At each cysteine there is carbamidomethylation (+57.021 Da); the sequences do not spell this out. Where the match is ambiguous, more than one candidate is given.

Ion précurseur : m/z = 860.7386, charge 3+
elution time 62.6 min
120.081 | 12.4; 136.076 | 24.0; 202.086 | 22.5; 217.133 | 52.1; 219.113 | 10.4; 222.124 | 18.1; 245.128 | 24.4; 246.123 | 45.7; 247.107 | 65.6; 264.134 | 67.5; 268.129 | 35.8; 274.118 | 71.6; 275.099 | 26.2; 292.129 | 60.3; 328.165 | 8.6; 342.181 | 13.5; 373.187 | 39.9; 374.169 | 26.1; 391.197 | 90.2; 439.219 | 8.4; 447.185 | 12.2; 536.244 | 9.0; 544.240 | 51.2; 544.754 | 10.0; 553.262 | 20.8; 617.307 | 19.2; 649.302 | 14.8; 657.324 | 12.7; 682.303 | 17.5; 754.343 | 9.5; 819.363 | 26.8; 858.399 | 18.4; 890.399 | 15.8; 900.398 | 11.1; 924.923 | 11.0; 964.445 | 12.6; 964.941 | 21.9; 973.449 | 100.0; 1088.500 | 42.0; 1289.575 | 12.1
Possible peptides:
1. QYVPFPPFSDISNPTAHENYEK, 99%
Mods: none | Elemental formula: C119H166N28O37 | Mass error: -1.1 ppm | Explained intensity: 81% | Backbone bonds with an ion: 11 of 21 | From protein: Alpha-S1-casein (CSN1S1, P47710) | Residues: 157-178
Annotation: 120.081: immonium F, 136.076: immonium Y, 217.133: internal PF-CO, 245.128: internal PF, 264.134: a(2), 268.129: y(4)-H2O^2, 274.118: b(2)-H2O, 275.099: b(2)-NH3, 292.129: b(2), 342.181: internal PFP, 373.187: b(3)-H2O, 374.169: b(3)-NH3, 391.197: b(3), 439.219: y(3), 447.185: internal PFSD, 536.244: internal PTAHE, 544.240: internal PPFSD, 544.754: y(9)^2, 553.262: y(4), 617.307: b(5)-H2O, 657.324: internal PPFSDI, 682.303: y(5), 819.363: y(6), 890.399: y(7), 924.923: y(16)^2, 964.445: y(17)-H2O^2, 964.941: y(17)-NH3^2, 973.449: y(17)^2, 1088.500: y(9), 1289.575: y(11)

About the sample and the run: The sample was prepared from Homo sapiens. Dissociation method: HCD.